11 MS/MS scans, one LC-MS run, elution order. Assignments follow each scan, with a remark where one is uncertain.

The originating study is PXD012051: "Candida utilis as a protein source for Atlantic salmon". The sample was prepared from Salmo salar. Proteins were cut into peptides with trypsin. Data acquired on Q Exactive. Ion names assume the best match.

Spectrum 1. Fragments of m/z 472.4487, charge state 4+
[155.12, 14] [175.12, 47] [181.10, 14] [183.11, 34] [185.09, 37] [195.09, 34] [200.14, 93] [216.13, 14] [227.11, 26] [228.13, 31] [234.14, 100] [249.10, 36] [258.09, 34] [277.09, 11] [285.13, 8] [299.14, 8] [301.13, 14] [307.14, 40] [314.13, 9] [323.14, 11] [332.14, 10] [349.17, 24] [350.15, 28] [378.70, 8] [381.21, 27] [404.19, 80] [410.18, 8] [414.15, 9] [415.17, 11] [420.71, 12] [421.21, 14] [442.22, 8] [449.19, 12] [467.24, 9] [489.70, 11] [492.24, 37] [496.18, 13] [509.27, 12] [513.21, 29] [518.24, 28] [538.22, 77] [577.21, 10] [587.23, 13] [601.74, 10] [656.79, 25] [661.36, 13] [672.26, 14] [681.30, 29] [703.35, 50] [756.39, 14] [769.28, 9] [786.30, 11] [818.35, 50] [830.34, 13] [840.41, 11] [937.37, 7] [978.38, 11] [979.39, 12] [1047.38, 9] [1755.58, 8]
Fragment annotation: 234.14 y2, 381.21 y3, 509.27 y4, 703.35 y6, 840.41 y7, 420.71 y7++, 414.15 b3, 577.21 b4, 1047.38 b7, 216.13 y2-H2O, 492.24 y4-NH3, 350.15 b3-CH4SO, 513.21 b4-CH4SO, 323.14 int(GHQ)
ID: M(+15.99)EHYYC(+57.02)FHGHQFSK, probability 0.85; or MEH(+15.99)YYC(+57.02)FHGHQFSK, probability 0.15
These differ only in where the modification sits.
Bonds covered: 7 of 13

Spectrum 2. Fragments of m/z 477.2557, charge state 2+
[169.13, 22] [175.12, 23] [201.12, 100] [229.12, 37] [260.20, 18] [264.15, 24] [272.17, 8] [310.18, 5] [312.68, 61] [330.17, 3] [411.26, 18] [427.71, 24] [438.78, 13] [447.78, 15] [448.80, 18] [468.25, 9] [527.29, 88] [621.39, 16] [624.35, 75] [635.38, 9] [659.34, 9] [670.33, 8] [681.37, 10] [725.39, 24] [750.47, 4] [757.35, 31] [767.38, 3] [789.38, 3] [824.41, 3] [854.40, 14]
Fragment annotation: 175.12 y1, 272.17 y2, 527.29 y5, 264.15 y5++, 624.35 y6, 312.68 y6++, 725.39 y7, 229.12 b2, 330.17 b3, 201.12 a2, 468.25 prec-H2O++
ID: DITPPGTPR, probability 0.98
Bonds covered: 5 of 8

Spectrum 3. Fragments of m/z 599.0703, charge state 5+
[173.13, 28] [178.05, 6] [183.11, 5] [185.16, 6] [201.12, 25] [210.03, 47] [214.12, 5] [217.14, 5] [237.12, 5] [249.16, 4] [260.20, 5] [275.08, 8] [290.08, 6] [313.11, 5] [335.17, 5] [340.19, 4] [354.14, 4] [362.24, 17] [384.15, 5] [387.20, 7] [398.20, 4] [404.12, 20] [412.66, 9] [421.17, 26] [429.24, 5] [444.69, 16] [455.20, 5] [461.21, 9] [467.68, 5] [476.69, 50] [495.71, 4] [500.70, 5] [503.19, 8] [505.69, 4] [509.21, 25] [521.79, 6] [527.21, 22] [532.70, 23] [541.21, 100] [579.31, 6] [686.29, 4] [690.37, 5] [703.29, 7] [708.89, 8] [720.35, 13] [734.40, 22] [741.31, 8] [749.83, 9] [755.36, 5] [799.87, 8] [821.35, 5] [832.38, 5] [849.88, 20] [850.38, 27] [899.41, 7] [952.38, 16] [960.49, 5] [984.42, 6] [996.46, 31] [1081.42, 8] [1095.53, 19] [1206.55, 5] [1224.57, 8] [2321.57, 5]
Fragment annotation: 362.24 y3, 720.35 y6, 996.46 y8, 1095.53 y9, 1224.57 y10, 749.83 y12++, 849.88 y14++, 899.41 y15++, 384.15 b8++, 412.66 b9++, 952.38 b10, 476.69 b10++, 1081.42 b11, 541.21 b11++, 832.38 y7-NH3, 1206.55 y10-H2O, 741.31 y12-NH3++, 703.29 b8-CH4SO, 467.68 b10-H2O++, 532.70 b11-NH3++, 173.13 int(VT-CO), 183.11 int(VT-H2O), 201.12 int(VT), 214.12 int(VN), 275.08 int(NC(+57.02)), 290.08 int(C(+57.02)E), 404.12 int(NC(+57.02)E), 503.19 int(VNC(+57.02)E), 850.38 y14++ M+1
ID: GSHSHGM(+15.99)GGQEIVTVNC(+57.02)EVFENEN(+0.98)SKK, probability 0.70; or GSHSHGM(+15.99)GGQEIVTVNC(+57.02)EVFEN(+0.98)ENSKK, probability 0.15
These differ only in where the modification sits.

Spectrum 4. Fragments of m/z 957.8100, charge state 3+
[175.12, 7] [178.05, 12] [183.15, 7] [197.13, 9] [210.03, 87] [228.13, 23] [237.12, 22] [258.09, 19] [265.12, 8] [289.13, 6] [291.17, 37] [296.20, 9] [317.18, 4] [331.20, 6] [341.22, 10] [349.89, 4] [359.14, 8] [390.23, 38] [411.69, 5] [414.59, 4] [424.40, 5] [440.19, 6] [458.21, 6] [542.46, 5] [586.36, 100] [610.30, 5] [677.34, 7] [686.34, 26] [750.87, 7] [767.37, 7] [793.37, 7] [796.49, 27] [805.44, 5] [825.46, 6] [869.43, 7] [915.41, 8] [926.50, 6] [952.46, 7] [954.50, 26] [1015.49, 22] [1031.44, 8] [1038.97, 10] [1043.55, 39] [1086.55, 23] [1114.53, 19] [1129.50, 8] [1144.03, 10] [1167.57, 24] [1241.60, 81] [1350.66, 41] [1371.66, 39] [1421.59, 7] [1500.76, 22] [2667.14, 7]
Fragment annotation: 291.17 y3, 390.23 y4, 586.36 y6, 796.49 y8, 1043.55 y10, 1500.76 y14, 228.13 b2, 341.22 b3, 825.46 b7, 954.50 b8, 1114.53 b9, 1371.66 b11, 686.34 b11++, 1241.60 b21++, 677.34 b11-H2O++, 197.13 int(PV), 258.09 int(PC(+57.02)), 289.13 int(C(+57.02)K), 296.20 int(PVV), 359.14 int(PC(+57.02)T), 458.21 int(PC(+57.02)TV)
ID: (+43.01)-AILAQREEC(+57.02)KEPC(+57.02)TVSC(+57.02)PIPVVSGK, probability 0.35

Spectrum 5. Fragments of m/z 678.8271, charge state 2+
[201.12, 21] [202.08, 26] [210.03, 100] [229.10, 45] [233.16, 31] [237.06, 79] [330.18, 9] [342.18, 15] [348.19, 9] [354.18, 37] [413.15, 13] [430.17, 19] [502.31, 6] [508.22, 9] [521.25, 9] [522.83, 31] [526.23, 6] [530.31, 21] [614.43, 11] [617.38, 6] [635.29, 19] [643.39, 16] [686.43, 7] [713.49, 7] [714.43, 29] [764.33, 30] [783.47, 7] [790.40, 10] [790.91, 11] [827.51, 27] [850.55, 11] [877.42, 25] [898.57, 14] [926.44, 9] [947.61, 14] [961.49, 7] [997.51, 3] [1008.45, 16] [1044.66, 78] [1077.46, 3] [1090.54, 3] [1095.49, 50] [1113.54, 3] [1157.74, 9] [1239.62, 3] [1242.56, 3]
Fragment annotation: 521.25 y4, 635.29 y5, 764.33 y6, 877.42 y7, 1008.45 y8, 1095.49 y9, 1242.56 y10, 348.19 b3, 330.18 b3-H2O, 233.16 a2
ID: LFSMLENSQMR at M+1, probability 0.99
Bonds covered: 7 of 10

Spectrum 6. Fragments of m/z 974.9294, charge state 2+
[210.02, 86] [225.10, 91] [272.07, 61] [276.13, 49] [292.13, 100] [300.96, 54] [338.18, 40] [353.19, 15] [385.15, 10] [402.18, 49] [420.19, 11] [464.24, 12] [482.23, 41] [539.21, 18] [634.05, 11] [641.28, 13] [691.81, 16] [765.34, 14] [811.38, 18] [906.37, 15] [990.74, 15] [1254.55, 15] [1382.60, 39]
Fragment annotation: 292.13 y2, 420.19 y3, 225.10 b2, 353.19 b3, 482.23 b4, 1254.55 b10, 1382.60 b12, 691.81 b12++, 765.34 b13++, 402.18 y3-H2O, 276.13 int(FQ), 539.21 int(PYYD)
ID: SHKEPYYDYAGAFQC(+57.02)L, probability 0.90
Bonds covered: 7 of 15

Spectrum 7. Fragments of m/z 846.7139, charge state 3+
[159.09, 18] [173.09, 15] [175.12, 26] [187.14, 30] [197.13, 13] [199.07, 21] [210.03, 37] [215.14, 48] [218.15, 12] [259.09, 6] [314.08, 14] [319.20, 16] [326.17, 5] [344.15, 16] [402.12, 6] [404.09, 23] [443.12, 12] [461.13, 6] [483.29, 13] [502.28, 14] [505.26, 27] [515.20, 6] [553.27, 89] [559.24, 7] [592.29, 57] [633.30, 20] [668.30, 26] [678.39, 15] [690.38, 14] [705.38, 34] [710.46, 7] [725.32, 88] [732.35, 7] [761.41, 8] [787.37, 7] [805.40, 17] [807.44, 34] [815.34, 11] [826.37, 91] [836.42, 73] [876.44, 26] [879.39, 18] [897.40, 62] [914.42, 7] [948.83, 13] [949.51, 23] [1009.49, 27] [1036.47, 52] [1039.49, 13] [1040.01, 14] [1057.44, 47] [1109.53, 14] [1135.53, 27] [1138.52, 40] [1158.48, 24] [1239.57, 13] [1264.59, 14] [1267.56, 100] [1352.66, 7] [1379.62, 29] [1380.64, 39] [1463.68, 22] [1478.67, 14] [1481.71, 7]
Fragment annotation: 175.12 y1, 553.27 y5, 668.30 y6, 725.32 y7, 826.37 y8, 897.40 y9, 1057.44 y10, 1158.48 y11, 1039.49 y19++, 461.13 b4, 1009.49 b9, 1138.52 b10, 1267.56 b11, 1380.64 b12, 1481.71 b13, 879.39 y9-H2O, 314.08 b3-H2O, 443.12 b4-H2O, 1463.68 b13-H2O, 732.35 b13-H2O++, 1239.57 a11, 1352.66 a12, 173.09 int(AT), 187.14 int(LT-CO), 197.13 int(LT-H2O), 215.14 int(LT), 259.09 int(EE), 678.39 int(PPRVVE)
ID: C(+39.99)TSEPPRVVEELTC(+57.02)ATGDGSAYR, probability 0.70

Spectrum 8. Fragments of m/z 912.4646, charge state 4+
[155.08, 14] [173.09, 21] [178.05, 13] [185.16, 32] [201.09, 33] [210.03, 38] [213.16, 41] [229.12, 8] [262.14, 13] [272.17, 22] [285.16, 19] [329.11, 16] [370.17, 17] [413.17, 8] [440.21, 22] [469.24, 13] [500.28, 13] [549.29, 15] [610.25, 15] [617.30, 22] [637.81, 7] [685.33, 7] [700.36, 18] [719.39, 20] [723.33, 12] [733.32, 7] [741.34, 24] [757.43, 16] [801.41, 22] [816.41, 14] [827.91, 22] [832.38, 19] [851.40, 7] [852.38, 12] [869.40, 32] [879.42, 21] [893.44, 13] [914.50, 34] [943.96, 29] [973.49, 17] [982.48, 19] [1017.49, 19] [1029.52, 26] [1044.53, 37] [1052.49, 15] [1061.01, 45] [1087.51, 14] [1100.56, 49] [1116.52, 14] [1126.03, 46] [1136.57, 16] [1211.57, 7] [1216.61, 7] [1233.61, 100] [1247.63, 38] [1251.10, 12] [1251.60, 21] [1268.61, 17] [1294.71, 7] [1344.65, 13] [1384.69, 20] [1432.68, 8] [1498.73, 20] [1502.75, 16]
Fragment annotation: 262.14 y2, 549.29 y5, 719.39 y7, 879.42 y8, 440.21 y8++, 1136.57 y11, 1233.61 y12, 617.30 y12++, 1251.10 y24++, 213.16 b2, 973.49 b9, 1044.53 b10, 1344.65 y13-NH3, 1100.56 y21-H2O++, 185.16 a2, 285.16 int(NAV), 370.17 int(PSNA), 413.17 int(PGEE), 469.24 int(PSNAV), 1251.60 y24++ M+1
ID: VLVEFSPSNAVPGEENTLQLSAQPGSLC(+57.02)GLSTVDK at M+3, probability 0.80; or VLVEFSPSNAVPGEEN(+0.98)TLQLSAQPGSLC(+57.02)GLSTVDK at M+2, probability 0.05
Deamidation and a 13C precursor both add about 1 Da.

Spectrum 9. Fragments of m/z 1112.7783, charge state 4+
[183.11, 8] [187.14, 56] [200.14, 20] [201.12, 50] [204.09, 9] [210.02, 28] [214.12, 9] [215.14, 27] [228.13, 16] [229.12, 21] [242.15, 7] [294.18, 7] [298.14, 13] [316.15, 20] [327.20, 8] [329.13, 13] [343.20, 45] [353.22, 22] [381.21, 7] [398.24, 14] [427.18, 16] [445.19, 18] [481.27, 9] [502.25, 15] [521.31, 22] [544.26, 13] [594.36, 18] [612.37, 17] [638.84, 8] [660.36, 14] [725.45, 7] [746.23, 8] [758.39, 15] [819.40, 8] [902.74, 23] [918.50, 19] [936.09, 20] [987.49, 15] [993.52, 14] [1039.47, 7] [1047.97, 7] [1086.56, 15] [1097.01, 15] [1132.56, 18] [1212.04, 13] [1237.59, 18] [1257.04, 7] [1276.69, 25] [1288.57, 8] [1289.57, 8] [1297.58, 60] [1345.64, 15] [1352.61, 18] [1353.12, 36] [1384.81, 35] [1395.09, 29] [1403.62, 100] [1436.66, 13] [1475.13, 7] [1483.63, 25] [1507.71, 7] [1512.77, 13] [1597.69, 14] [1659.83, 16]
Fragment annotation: 294.18 y2, 521.31 y4, 918.50 y7, 1276.69 y10, 638.84 y10++, 1097.01 y18++, 1212.04 y20++, 1297.58 y22++, 1403.62 y24++, 936.09 y24+++, 1483.63 y25++, 215.14 b2, 343.20 b3, 612.37 b6, 725.45 b7, 1288.57 y22-H2O++, 1395.09 y24-NH3++, 1475.13 y25-NH3++, 481.27 b5-H2O, 594.36 b6-H2O, 187.14 a2, 183.11 int(IS-H2O), 200.14 int(QV-CO), 201.12 int(IS), 214.12 int(VN), 228.13 int(QV), 242.15 int(IQ), 327.20 int(VNL), 398.24 int(IQVG)
ID: TIQVGLISWGTVNLC(+57.02)PDGNN(+0.98)DVQQESDDDSRDFHINLFK, probability 0.25; or TIQVGLISWGTVNLC(+57.02)PDGNNDVQ(+0.98)QESDDDSRDFHINLFK, probability 0.15; or TIQVGLISWGTVNLC(+57.02)PDGNNDVQQ(+0.98)ESDDDSRDFHINLFK, probability 0.15
These differ only in where the modification sits.

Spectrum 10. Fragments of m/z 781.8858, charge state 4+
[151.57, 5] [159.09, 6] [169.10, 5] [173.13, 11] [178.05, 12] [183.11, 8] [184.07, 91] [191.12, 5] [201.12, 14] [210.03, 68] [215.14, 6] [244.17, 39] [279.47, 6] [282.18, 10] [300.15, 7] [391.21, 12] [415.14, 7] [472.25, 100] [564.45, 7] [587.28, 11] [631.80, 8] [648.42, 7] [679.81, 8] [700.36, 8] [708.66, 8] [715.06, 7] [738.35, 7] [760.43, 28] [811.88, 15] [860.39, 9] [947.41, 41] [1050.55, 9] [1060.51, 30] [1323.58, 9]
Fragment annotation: 472.25 y4, 587.28 y5, 700.36 y6, 860.39 y7, 1060.51 y9, 201.12 b2, 738.35 b13++, 811.88 b14++, 183.11 b2-H2O, 282.18 b3-H2O, 173.13 a2, 169.10 int(PA)
ID: VTVFQTNAHYAENFIQSIISC(+57.02)IDPAER at M+1, probability 0.90
Bonds covered: 8 of 26

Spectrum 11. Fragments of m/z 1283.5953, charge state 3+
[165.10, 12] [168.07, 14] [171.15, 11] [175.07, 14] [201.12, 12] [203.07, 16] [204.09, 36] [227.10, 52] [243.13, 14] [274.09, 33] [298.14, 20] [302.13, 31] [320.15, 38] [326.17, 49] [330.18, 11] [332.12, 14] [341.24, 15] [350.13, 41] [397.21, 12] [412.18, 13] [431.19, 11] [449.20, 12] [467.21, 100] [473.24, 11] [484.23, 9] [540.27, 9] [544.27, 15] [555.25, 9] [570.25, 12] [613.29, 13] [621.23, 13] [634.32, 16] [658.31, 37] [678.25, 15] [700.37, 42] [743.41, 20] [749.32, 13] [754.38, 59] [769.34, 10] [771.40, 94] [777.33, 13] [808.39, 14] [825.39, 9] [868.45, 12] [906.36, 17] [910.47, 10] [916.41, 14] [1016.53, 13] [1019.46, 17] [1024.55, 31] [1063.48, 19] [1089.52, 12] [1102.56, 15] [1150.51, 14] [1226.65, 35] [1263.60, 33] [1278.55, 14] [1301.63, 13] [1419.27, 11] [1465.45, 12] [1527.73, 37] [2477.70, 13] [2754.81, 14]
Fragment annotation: 320.15 y3, 467.21 y4, 298.14 b3, 397.21 b4, 544.27 b5, 658.31 b6, 771.40 b7, 868.45 b8, 1102.56 b10, 302.13 y3-H2O, 449.20 y4-H2O, 1301.63 y11-NH3, 754.38 b7-NH3, 743.41 a7, 326.17 int(PEV), 332.12 int(FN(+0.98)S-H2O), 350.13 int(FN(+0.98)S), 412.18 int(PEGQ), 473.24 int(PEVF), 700.37 int(PEVFNL)
ID: APEVFNLPSFC(+57.02)EGVELEEAPEGQKNDFFSLFN(+0.98)SV at M+1, probability 0.90
Bonds covered: 9 of 33